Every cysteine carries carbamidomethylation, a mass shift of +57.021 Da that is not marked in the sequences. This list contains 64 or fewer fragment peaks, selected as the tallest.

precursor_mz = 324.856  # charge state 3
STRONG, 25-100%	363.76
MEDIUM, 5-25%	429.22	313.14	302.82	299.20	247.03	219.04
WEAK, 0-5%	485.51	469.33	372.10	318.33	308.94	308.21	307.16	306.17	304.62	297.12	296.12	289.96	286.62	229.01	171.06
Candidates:
1) DMAGLLKPK (0.98)
Formula: C43H77N11O12S
Intensity explained: 69%
Bond coverage: 2 of 8
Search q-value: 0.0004
From protein: Pyruvate carboxylase (pycA, A0A0H3JRU9)
Peak annotations: y7 2+ at 363.76, a2 at 219.04, b2 at 247.03, y8 2+ at 429.22

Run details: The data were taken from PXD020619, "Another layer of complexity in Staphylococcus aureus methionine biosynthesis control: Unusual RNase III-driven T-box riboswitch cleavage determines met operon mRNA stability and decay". Source organism: Staphylococcus aureus subsp. aureus str. Newman. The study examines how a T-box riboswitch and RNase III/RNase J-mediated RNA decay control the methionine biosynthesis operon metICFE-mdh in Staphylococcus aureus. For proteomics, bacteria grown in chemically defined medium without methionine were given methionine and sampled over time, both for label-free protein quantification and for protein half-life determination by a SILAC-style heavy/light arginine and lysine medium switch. Proteins were subjected to digestion with trypsin. Spectra were acquired by CID fragmentation. Fragments were measured at unit resolution, so match them within 0.5 m/z.